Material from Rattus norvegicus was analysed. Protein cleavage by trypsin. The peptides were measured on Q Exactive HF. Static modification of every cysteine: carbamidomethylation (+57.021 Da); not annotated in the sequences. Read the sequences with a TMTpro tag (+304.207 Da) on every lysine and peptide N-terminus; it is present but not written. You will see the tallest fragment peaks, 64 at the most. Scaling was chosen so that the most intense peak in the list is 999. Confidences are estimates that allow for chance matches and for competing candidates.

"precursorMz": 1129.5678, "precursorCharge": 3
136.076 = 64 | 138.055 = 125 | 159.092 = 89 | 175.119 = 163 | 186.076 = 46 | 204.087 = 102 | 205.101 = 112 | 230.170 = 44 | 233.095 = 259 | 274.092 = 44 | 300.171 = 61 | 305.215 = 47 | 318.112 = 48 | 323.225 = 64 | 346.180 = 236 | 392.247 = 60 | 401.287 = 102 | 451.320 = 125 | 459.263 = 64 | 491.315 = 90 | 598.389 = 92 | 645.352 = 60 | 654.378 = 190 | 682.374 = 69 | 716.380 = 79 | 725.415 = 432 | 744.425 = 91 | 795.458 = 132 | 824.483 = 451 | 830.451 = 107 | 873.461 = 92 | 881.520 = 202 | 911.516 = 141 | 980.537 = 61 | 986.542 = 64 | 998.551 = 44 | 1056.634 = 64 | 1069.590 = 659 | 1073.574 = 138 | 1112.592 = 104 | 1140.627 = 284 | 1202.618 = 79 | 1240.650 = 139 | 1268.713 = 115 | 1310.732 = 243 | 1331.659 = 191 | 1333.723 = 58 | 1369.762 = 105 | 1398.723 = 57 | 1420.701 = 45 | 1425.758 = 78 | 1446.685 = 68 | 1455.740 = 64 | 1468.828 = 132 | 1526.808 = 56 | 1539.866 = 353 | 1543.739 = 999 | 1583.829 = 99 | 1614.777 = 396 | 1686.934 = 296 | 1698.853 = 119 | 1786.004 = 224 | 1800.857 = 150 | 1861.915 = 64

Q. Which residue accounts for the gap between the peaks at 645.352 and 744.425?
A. Subtraction gives 99.073, which matches the residue mass of valine (V) (99.068).

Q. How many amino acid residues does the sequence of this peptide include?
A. It has 29 residues.

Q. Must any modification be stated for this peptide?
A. Nope.

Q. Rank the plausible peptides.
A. SVYAVSSNQNTAYNGTDGLAPVEVEDLLR
Posterior probability: 0.99

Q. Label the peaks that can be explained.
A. immonium Y = 136.08; y1 = 175.12; intact tag = 305.22; b1 = 392.25; y3 = 401.29; b2 = 491.32; y5 = 645.35; b3 = 654.38; b4 = 725.42; y6 = 744.43; b5 = 824.48; y7 = 873.46; b6 = 911.52; b7-H2O = 980.54; b7 = 998.55; y9 = 1069.59; b8 = 1112.59; y10 = 1140.63; b9 = 1240.65; y12 = 1310.73; y25^2+ = 1331.66; y13 = 1425.76; b11 = 1455.74; y14 = 1526.81; y15 = 1583.83

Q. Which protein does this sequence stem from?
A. Palmdelphin (Palmd, Q4KM62), residues 215 to 243.